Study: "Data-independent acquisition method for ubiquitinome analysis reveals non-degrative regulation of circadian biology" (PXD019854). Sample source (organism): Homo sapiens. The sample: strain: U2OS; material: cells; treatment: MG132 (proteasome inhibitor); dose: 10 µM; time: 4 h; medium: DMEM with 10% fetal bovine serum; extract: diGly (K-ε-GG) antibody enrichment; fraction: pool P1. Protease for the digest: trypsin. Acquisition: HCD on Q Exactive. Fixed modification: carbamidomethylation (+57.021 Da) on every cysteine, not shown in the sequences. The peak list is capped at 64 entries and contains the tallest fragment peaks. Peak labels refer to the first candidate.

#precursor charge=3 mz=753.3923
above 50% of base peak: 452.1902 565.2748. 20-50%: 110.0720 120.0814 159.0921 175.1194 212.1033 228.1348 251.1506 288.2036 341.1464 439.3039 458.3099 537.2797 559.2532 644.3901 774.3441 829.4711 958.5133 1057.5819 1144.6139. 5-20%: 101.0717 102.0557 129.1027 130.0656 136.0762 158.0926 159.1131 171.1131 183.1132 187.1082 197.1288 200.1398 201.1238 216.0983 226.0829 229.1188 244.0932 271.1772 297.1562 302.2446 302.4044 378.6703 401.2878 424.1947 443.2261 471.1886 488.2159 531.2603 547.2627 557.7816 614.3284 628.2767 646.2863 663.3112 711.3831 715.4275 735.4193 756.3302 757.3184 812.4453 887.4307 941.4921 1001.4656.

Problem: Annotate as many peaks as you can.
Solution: 175.12 [y1], 288.20 [y2], 401.29 [y3], 458.31 [y4], 644.39 [y5], 715.43 [y6], 829.47 [y7], 958.51 [y8], 1057.58 [y9], 1144.61 [y10], 212.10 [b2], 341.15 [b3], 488.22 [b4], 559.25 [b5], 646.29 [b6], 774.34 [b7], 887.43 [b8], 1001.47 [b9], 158.09 [y1-NH3], 271.18 [y2-NH3], 812.45 [y7-NH3], 941.49 [y8-NH3], 471.19 [b4-NH3], 628.28 [b6-H2O], 756.33 [b7-H2O], 757.32 [b7-NH3], 531.26 [a5], 159.11 [SV-CO internal], 171.11 [GI internal], 183.11 [LS-H2O internal], 187.11 [SV internal], 200.14 [IN-CO internal], 201.12 [LS internal], 216.10 [SQ internal], 226.08 [NE-H2O internal], 228.13 [IN internal], 229.12 [VE internal], 244.09 [NE internal], 443.23 [SQIN internal], 101.07 [immonium Q], 102.06 [immonium E], 120.08 [immonium F], 159.09 [immonium W]

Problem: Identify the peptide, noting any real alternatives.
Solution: PNEFASQINLSVENAWGILR
P(correct): 0.99